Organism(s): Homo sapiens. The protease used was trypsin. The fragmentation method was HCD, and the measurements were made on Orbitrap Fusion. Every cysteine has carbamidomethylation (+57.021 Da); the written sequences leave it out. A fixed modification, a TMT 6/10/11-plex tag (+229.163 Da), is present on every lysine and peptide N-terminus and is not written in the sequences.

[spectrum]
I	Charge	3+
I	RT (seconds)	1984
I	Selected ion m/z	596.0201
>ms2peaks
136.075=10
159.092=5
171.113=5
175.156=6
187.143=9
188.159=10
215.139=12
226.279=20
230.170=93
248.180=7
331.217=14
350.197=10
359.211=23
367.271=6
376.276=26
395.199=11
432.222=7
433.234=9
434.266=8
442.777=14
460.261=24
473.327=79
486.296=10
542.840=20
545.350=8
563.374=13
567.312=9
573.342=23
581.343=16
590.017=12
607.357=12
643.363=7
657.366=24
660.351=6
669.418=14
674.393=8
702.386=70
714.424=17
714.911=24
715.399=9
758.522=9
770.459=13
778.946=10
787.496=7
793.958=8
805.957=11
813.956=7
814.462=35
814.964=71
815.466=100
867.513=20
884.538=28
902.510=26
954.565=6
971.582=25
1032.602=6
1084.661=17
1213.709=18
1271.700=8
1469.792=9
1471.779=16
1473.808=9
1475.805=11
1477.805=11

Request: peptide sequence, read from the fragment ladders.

A precursor at m/z 596.0201 with charge 3+ means a neutral mass of 1785.038 Da.

y series, C-terminal end first, starting from the mass of water plus a proton (19.018):
y1 376.276: +357.258 = K(+229.16)
y2 473.327: +97.051 = P
y ion 787.496: +314.169 = a gap, left open
y ion 971.582: +184.086 = perhaps P + S (order unknown)
y ion 1084.661: +113.079 = L/I
y ion 1213.709: +129.048 = E
Remaining mass between the last y ion and MH+: 572.34 = a gap, left open

Beginning at a proton (1.007), read the b ions from the N-terminus:
b1 359.211: +358.204 = E with the terminal +229.16
b2 460.261: +101.050 = T
b3 573.342: +113.081 = L/I
b4 702.386: +129.044 = E
b5 815.466: +113.080 = L/I
b6 902.510: +87.044 = S

Joining the ladders at b 902.510 and y 787.496: 97.05 = P

From these steps alone: ETLELSP[314.169]PK. I and L are not distinguished.

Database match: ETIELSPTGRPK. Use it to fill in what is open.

314.169 = TGR (calculated 314.170)
Total: 1785.040 Da calculated, 1785.038 Da from the precursor.

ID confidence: 99%
Labelled peaks:
b5 815.466
cleaved tag 230.170
y2 473.327
b4 702.386
y1 376.276
b6 902.510
y7 971.582
b2 460.261
b10^2 657.366
b1 359.211
b3 573.342
y8^2 542.840
y9 1213.709
y11^2 714.424
y8 1084.661
y6^2 442.777
a1 331.217
y4-NH3 669.418
prec-H2O^3 590.017
internal-TI 215.139
y9^2 607.357
y7^2 486.296
internal-TI-CO 187.143
a4 674.393
y6-NH3^2 434.266
a3 545.350
y5 787.496
y7-NH3 954.565